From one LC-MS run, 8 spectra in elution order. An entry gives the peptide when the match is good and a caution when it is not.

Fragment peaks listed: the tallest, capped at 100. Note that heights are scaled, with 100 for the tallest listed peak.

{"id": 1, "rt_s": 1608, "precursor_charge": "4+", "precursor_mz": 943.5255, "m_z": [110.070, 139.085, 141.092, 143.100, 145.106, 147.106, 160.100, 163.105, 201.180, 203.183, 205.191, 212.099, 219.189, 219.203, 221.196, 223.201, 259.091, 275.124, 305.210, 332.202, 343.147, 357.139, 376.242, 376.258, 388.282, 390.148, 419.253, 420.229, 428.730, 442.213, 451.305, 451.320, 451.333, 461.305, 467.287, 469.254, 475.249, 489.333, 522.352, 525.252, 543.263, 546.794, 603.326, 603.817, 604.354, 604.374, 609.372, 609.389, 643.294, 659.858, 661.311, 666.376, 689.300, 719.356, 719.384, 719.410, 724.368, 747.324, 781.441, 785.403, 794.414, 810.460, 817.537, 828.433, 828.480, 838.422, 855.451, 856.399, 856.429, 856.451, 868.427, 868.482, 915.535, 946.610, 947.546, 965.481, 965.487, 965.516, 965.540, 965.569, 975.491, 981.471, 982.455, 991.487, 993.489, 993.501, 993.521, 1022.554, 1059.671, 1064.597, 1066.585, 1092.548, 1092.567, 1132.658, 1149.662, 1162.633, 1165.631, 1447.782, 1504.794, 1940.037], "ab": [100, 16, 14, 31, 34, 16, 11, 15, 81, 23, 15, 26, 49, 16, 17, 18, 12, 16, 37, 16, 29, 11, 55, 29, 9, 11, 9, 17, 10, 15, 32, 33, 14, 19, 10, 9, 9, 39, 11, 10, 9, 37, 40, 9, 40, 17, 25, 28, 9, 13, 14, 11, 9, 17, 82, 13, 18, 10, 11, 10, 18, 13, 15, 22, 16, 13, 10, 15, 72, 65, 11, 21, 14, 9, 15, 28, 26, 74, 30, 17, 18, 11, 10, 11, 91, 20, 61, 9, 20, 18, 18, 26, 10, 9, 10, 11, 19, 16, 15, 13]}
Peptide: [iTRAQ8plex]-ALN[Deamidated]DHHVLLEGTLLK[iTRAQ8plex]PNMVTPGSDSAK[iTRAQ8plex]
Confidence in the match: near certain
Next best: none
Mods: an iTRAQ 8-plex tag on the N-terminus, deamidation on N3, an iTRAQ 8-plex tag on K15 and an iTRAQ 8-plex tag on K27; Formula: C145[13C]21H276N43[15N]3O50S; Measured neutral mass: 3770.073 Da
Fragment matches: {"451.320": "y1", "522.352": "y2", "609.389": "y3", "868.482": "y6", "965.516": "y7", "1066.585": "y8", "1165.631": "y9", "1940.037": "y13", "489.333": "b2", "604.354": "b3", "719.384": "b4", "856.451": "b5", "428.730": "b5(2+)", "993.501": "b6", "1092.567": "b7", "546.794": "b7(2+)", "603.326": "b8(2+)", "1447.782": "b10", "1504.794": "b11", "1132.658": "b15(2+)", "794.414": "y5-NH3", "838.422": "b5-H2O", "975.491": "b6-H2O", "357.139": "internal-PGSD", "390.148": "internal-DHH", "442.213": "internal-PNMV", "110.070": "imm. H", "305.210": "whole tag"}

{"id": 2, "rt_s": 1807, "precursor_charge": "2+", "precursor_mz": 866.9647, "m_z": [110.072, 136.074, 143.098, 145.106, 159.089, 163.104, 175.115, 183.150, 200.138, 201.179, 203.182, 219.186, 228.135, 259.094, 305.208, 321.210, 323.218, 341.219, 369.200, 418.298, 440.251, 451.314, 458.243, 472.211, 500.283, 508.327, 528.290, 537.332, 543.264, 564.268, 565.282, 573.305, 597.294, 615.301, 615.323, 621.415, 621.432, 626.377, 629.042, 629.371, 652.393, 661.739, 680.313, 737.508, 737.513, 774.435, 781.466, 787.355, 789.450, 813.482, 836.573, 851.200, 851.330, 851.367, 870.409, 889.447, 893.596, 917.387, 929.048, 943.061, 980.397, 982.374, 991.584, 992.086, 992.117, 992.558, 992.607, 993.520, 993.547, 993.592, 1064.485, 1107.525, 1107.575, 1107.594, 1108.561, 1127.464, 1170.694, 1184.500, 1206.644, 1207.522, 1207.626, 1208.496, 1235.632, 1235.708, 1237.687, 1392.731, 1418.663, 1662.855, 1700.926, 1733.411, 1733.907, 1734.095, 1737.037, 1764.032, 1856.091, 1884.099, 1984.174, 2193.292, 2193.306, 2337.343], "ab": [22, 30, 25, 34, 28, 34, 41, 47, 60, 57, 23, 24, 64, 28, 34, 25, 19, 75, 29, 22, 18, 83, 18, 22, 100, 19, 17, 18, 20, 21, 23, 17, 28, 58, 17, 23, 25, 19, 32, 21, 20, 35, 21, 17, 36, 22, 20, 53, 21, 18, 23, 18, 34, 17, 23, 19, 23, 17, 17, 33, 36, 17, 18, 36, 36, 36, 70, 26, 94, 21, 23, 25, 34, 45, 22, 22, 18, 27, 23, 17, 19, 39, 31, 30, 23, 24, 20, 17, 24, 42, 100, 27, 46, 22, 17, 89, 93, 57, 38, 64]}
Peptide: NILWVNPDC[Carbamidomethyl]GLK[iTRAQ8plex]
Confidence in the match: near certain
Next best: none
Mods: carbamidomethylation on C9 and an iTRAQ 8-plex tag on K12; Formula: C71[13C]7H125N20[15N]O21S; Measured neutral mass: 1731.915 Da
Fragment matches: {"451.314": "y1", "621.432": "y3", "781.466": "y4", "993.547": "y6", "1107.575": "y7", "1206.644": "y8", "1392.731": "y9", "228.135": "b2", "341.219": "b3", "626.377": "b5", "200.138": "a2", "159.089": "imm. W"}

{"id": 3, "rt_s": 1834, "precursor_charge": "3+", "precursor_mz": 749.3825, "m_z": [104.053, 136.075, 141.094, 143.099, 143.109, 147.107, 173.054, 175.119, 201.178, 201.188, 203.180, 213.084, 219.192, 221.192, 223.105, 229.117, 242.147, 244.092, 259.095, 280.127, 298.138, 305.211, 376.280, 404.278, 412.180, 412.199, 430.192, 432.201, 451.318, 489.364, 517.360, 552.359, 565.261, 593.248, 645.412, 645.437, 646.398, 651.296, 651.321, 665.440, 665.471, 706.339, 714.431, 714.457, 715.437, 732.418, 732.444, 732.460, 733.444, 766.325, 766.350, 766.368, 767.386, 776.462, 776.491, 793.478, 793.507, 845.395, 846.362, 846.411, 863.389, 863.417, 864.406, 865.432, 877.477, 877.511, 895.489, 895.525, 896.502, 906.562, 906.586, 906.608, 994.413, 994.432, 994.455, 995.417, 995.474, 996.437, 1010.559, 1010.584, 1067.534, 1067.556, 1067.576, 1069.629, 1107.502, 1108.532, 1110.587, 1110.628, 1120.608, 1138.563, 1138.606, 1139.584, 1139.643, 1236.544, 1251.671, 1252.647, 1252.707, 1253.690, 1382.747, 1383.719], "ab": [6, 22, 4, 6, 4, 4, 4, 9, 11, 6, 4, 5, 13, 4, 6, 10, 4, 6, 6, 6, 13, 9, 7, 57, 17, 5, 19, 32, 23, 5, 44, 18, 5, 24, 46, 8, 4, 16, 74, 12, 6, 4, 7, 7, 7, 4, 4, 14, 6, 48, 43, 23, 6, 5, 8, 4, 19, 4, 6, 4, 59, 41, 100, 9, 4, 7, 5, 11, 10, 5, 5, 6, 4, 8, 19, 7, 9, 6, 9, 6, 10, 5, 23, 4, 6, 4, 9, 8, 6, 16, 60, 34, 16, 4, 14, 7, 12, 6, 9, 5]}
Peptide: [iTRAQ8plex]-VLQSYNGAIMPN[Deamidated]GGQSFR picked at isotope +2
Confidence in the match: long shot
Next best: [iTRAQ8plex]-VLQSYN[Deamidated]GAIMPNGGQSFR picked at isotope +2 (long shot)
Measured neutral mass: 2245.126 Da (M+2 peak)
Fragment matches (first sequence): {"175.119": "y1", "651.321": "y6", "766.350": "y7", "863.389": "y8", "432.201": "y8(2+)", "994.432": "y9", "864.406": "y16(2+)", "404.278": "b1", "517.360": "b2", "645.412": "b3", "732.460": "b4", "895.525": "b5", "845.395": "y8-H2O", "846.362": "y8-NH3", "714.457": "b4-H2O", "715.437": "b4-NH3", "877.511": "b5-H2O", "1120.608": "b8-NH3", "376.280": "a1", "489.364": "a2", "173.054": "internal-N[Deamidated]G", "213.084": "internal-PN[Deamidated]", "242.147": "internal-LQ", "104.053": "imm. M", "136.075": "imm. Y", "305.211": "whole tag"}

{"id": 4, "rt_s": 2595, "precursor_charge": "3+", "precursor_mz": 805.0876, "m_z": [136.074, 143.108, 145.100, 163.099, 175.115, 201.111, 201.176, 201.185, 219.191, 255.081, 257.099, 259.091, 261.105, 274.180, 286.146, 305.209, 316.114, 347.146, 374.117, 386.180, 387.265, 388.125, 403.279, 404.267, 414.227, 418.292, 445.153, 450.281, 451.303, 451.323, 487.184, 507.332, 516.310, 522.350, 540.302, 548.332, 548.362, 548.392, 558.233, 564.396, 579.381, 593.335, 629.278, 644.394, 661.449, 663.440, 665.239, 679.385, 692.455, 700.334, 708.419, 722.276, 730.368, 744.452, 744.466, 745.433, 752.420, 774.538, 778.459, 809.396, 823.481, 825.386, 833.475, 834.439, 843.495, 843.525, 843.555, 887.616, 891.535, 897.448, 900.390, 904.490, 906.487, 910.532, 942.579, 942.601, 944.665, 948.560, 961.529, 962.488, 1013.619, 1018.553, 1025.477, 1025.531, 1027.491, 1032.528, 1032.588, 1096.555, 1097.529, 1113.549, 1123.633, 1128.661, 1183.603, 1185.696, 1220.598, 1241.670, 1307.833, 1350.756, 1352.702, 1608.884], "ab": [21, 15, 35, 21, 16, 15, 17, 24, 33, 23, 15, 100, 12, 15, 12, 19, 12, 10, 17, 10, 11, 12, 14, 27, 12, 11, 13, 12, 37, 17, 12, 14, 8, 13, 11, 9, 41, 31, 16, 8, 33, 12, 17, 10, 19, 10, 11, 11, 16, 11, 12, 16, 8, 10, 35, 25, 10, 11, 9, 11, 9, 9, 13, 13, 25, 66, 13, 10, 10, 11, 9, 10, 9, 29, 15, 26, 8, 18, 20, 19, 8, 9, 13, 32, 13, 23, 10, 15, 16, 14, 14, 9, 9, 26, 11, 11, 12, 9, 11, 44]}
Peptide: [iTRAQ8plex]-VSGPVVVADGMAGAAM[Oxidation]YELVR picked at isotope +1
Confidence in the match: very likely
Next best: none
Mods: an iTRAQ 8-plex tag on the N-terminus and oxidation on M16; Formula: C98[13C]7H174N27[15N]O32S2; Species: Arachis hypogaea; Measured neutral mass: 2412.241 Da (M+1 peak)
Fragment matches: {"387.265": "y3", "516.310": "y4", "679.385": "y5", "897.448": "y7", "1096.555": "y10", "700.334": "y13(2+)", "548.332": "b3", "744.452": "b5", "843.525": "b6", "942.601": "b7", "1013.619": "b8", "1128.661": "b9", "1185.696": "b10", "809.396": "y6-NH3", "904.490": "y8-CH4SO", "136.074": "imm. Y"}

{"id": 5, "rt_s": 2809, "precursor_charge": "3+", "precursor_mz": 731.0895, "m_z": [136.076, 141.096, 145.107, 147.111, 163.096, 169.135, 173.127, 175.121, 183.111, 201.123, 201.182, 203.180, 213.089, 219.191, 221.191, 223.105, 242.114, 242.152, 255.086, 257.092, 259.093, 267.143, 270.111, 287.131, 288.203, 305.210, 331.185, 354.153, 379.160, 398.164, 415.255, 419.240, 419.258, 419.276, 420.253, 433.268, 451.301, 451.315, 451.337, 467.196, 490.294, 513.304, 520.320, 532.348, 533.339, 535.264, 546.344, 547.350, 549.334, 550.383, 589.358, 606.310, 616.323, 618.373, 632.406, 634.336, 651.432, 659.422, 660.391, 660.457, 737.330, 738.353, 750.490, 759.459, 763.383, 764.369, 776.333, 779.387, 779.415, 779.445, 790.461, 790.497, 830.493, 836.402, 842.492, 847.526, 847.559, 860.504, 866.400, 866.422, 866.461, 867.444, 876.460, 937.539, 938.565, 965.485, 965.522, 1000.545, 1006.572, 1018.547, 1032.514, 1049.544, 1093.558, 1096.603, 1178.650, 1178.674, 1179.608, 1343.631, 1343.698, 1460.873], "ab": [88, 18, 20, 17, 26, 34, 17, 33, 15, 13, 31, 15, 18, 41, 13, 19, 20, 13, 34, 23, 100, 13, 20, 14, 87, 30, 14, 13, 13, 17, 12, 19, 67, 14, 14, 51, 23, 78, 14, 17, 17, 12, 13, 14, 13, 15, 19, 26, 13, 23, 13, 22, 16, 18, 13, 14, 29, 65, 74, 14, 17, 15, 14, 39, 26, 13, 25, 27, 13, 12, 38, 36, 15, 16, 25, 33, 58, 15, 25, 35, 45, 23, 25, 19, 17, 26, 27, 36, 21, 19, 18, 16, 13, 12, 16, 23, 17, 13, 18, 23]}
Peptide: [iTRAQ8plex]-QILMFSATFPVTVK[iTRAQ8plex] picked at isotope +1
Confidence in the match: very likely
Next best: none
Mods: an iTRAQ 8-plex tag on the N-terminus and an iTRAQ 8-plex tag on K14; Formula: C89[13C]14H168N22[15N]2O25S; Measured neutral mass: 2190.247 Da (M+1 peak)
Fragment matches: {"451.315": "y1", "550.383": "y2", "651.432": "y3", "750.490": "y4", "847.559": "y5", "433.268": "b1", "546.344": "b2", "790.461": "b4", "937.539": "b5", "1343.698": "b9", "618.373": "y9-H2O(2+)", "1006.572": "b6-H2O", "1178.650": "b8-H2O", "1179.608": "b8-NH3", "305.210": "whole tag", "547.350": "b2 M+1"}

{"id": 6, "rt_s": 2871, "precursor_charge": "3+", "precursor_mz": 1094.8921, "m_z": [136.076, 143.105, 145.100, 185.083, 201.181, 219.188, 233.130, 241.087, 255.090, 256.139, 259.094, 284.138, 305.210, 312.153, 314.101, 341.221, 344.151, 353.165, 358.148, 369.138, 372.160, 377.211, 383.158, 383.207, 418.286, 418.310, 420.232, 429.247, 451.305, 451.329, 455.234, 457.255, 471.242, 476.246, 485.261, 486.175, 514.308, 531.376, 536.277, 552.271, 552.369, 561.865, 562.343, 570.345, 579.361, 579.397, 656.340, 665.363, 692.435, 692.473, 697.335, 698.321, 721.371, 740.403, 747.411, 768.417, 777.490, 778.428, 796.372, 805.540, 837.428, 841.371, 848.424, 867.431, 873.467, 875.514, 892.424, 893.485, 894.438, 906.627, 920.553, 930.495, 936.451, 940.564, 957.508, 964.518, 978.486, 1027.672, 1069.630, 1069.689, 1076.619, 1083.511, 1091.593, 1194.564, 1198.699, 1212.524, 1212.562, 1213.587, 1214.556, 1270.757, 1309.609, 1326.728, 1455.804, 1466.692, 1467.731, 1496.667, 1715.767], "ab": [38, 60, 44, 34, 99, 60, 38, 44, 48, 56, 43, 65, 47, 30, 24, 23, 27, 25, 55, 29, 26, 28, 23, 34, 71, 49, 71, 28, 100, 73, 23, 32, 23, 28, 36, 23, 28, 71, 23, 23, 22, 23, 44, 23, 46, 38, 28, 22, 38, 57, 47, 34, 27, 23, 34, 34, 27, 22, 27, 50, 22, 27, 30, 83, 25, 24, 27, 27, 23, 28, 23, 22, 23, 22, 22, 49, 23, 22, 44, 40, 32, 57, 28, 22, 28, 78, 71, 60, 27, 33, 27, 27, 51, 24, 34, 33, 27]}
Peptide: [iTRAQ8plex]-N[Deamidated]MITGAAQMDGAILVVSGADGPMPQTK[iTRAQ8plex]
Confidence in the match: toss-up
Next best: none
Measured neutral mass: 3281.654 Da
Fragment matches: {"451.329": "y1", "552.369": "y2", "777.490": "y4", "420.232": "b1", "893.485": "b6", "964.518": "b7", "1466.692": "b12", "747.411": "b4-H2O"}

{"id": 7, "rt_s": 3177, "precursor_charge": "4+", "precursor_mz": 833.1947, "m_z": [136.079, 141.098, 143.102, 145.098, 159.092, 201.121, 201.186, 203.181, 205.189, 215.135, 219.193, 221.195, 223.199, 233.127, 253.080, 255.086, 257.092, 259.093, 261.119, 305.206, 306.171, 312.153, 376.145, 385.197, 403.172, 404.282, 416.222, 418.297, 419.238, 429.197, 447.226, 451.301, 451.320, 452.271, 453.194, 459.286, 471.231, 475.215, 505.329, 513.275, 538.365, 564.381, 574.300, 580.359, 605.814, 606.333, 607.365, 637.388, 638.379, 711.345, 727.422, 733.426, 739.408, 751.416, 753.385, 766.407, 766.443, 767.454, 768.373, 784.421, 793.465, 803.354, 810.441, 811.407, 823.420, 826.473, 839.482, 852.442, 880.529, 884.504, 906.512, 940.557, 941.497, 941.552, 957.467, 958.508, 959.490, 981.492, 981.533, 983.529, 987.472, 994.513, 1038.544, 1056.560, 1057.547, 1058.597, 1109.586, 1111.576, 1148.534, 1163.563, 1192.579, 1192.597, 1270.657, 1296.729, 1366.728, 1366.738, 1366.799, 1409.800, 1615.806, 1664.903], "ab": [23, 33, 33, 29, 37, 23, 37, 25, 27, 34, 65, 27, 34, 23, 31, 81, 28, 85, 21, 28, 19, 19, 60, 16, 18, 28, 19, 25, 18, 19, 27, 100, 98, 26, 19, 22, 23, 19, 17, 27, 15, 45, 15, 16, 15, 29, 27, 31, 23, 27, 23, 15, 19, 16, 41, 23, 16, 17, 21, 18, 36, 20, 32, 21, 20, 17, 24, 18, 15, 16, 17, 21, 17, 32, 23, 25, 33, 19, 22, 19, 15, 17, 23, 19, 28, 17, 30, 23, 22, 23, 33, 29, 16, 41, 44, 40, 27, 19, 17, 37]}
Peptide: [iTRAQ8plex]-PGFM[Oxidation]VEGATLETVTPIPYDVVNDLK[iTRAQ8plex]
Confidence in the match: likely
Next best: none
Measured neutral mass: 3328.750 Da
Fragment matches: {"451.320": "y1", "793.465": "y4", "1366.738": "y9", "839.482": "y12(2+)", "459.286": "b2", "753.385": "b4", "852.442": "b5", "981.492": "b6", "1038.544": "b7", "1192.597": "b9-H2O", "136.079": "imm. Y"}

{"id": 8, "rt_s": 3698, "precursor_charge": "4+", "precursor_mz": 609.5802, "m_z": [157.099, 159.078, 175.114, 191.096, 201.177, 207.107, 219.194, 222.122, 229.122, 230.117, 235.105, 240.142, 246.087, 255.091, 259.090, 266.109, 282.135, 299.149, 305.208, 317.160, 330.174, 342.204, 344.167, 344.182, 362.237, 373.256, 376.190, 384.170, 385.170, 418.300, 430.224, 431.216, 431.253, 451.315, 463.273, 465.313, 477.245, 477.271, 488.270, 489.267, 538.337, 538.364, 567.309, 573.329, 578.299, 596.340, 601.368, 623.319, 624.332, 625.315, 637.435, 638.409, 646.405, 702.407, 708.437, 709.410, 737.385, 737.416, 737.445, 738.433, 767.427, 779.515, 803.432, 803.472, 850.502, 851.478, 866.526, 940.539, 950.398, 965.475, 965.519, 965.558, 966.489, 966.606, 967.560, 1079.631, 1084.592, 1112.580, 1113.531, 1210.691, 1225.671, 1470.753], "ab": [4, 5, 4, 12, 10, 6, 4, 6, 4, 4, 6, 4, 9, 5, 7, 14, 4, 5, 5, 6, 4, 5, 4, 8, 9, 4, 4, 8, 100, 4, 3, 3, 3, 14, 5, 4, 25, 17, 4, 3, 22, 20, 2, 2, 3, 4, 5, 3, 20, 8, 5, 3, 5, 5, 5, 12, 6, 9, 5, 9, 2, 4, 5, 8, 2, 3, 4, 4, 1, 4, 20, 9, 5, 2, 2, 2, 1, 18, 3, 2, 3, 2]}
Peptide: [iTRAQ8plex]-GN[Deamidated]FLIDFLMGGVSAAVSK[iTRAQ8plex]
Confidence in the match: very likely
Next best: none
Mods: an iTRAQ 8-plex tag on the N-terminus, deamidation on N2 and an iTRAQ 8-plex tag on K18; Formula: C97[13C]14H179N25[15N]2O31S; Measured neutral mass: 2434.292 Da
Fragment matches: {"451.315": "y1", "866.526": "y6", "1079.631": "y9", "1210.691": "y10", "362.237": "b1", "624.332": "b3", "737.416": "b4", "850.502": "b5", "965.519": "b6", "1112.580": "b7", "1225.671": "b8", "1470.753": "b11", "596.340": "a3", "1084.592": "a7"}

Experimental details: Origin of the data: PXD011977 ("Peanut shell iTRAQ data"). Species: Arachis hypogaea. Sample details: run type: fraction series; material: shell; extract: high-pH reversed-phase peptide fraction; itraq channels: mixed treatment conditions. Peptides were produced with trypsin as the protease. MS used: TripleTOF 5600.